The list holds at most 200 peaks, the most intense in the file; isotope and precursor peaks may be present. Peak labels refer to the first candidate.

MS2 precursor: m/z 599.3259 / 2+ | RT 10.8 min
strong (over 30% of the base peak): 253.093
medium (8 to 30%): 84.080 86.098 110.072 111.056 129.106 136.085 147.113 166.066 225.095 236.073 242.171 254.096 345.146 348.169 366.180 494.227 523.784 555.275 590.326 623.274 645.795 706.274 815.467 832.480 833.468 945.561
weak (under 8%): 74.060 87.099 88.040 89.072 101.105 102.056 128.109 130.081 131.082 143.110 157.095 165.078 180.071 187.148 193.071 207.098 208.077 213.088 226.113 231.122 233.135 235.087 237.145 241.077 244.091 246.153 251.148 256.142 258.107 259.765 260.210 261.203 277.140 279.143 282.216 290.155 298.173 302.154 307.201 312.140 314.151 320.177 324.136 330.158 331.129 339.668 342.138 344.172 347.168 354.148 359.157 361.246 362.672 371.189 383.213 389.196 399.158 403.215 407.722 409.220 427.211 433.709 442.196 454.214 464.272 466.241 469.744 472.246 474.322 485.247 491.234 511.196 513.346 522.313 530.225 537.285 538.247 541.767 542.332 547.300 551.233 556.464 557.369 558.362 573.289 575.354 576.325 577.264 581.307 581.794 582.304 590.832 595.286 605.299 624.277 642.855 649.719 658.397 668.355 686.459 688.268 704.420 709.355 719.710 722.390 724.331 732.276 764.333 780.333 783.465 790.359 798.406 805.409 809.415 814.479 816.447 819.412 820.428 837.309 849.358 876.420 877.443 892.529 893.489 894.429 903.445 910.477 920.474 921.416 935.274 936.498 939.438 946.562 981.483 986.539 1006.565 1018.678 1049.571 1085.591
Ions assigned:
m/z 74.060: imm. T
m/z 84.080: imm. K-NH3
m/z 86.098: imm. L/I
m/z 87.099: imm. L/I iso1
m/z 88.040: a1
m/z 101.105: imm. K
m/z 102.056: imm. E
m/z 110.072: imm. H
m/z 147.113: y1
m/z 225.095: a2
m/z 235.087: b2-H2O
m/z 251.148: int(HL)
m/z 253.093: b2
m/z 254.096: b2 iso1
m/z 258.107: int(QE)
m/z 312.140: b5^2+
m/z 348.169: b3-H2O
m/z 354.148: b6-NH3^2+
m/z 359.157: int(QET)
m/z 361.246: y3
m/z 362.672: b6^2+
m/z 366.180: b3
m/z 371.189: int(LQE)
m/z 464.272: y8-H2O^2+
m/z 466.241: a4
m/z 469.744: b8^2+
m/z 472.246: int(LQET)
m/z 474.322: y4
m/z 494.227: b4
m/z 557.369: y5-H2O
m/z 558.362: y5-NH3
m/z 590.326: parent-H2O^2+
m/z 590.832: parent-H2O^2+ iso1
m/z 595.286: a5
m/z 623.274: b5
m/z 624.277: b5 iso1
m/z 704.420: y6
m/z 724.331: b6
m/z 814.479: y7-H2O
m/z 815.467: y7-NH3
m/z 819.412: b7-H2O
m/z 820.428: b7-H2O iso1
m/z 832.480: y7
m/z 920.474: b8-H2O
m/z 921.416: b8-NH3
m/z 945.561: y8
m/z 946.562: y8 iso1
Rank 1: DHLQETITLK, confident
PTMs: none | Chemical formula: C52H88N14O18 | Precursor error: -2.4 ppm | Intensity explained: 51% | Cleavages seen: 8 of 9 | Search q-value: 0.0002 | Observed mass: 1196.637 Da | Termini: one end was not made by the enzyme | Residues whose order the peaks leave open: D1-H2

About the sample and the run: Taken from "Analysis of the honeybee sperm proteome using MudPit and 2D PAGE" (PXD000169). Species sampled: Apis mellifera. The sample was digested using trypsin.